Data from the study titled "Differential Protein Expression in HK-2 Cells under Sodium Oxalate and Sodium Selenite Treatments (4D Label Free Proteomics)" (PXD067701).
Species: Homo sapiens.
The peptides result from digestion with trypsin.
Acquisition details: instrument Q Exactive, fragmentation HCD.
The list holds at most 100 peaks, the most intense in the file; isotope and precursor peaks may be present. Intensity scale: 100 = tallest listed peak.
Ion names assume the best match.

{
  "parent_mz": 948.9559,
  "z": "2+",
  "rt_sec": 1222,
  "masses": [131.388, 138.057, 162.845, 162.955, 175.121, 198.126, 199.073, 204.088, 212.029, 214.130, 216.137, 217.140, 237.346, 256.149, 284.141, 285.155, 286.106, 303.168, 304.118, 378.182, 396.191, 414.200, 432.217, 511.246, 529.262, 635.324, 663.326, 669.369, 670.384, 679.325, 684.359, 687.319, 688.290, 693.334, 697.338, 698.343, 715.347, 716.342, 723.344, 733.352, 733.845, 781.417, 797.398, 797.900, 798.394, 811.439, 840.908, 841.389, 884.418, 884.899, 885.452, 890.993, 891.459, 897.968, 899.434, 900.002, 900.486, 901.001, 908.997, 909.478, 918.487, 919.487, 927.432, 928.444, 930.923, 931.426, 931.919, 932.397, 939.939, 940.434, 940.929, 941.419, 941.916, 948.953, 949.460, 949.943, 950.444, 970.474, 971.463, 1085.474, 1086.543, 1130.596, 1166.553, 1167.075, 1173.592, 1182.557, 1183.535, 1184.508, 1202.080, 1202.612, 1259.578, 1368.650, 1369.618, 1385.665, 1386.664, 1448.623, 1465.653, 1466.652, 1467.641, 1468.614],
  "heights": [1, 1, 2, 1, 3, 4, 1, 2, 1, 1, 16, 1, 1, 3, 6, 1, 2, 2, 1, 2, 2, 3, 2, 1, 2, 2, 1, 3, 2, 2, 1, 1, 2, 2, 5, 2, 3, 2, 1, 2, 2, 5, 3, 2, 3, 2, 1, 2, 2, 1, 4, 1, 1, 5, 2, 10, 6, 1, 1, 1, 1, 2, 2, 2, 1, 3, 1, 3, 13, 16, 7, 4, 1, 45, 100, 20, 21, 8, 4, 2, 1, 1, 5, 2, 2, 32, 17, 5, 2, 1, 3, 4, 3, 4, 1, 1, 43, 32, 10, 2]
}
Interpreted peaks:
y1 175.121
y7 635.324
y8 798.394
y9 899.434
y10 970.474
y11 1085.474
y12 1182.557
y13 1368.650
y14 1465.653
y14++ 733.352
y15++ 797.398
y16++ 840.908
y17++ 884.418
b3 304.118
b4 432.217
b5 529.262
b6 715.347
b8 927.432
y14-NH3 1448.623
b2-H2O 199.073
b3-H2O 286.106
b4-H2O 414.200
b5-H2O 511.246
b6-H2O 697.338
precursor-H2O++ 939.939
precursor++ 948.953
SK-H2O internal 198.126
SK internal 216.137
PW-CO internal 256.149
PW internal 284.141
SSK internal 303.168
SK internal isotope 217.140
b6-H2O isotope 698.343
y15++ isotope 797.900
b8 isotope 928.444
precursor-H2O++ isotope 940.434
precursor-H2O++ 2nd isotope 940.929
precursor++ isotope 949.460
y14 isotope 1466.652
Proposed peptide: ESSKPWPDATYGTGSASR [very high]
Modified residues: none | Molecular formula: C81H121N23O30 | Intensity explained: 66% | Cleavages seen: 12 of 17 | Protein: Thyroid hormone receptor-associated protein 3 (THRAP3, Q9Y2W1) | Residues: 218-235 | Stretches of unproven order: G12-S17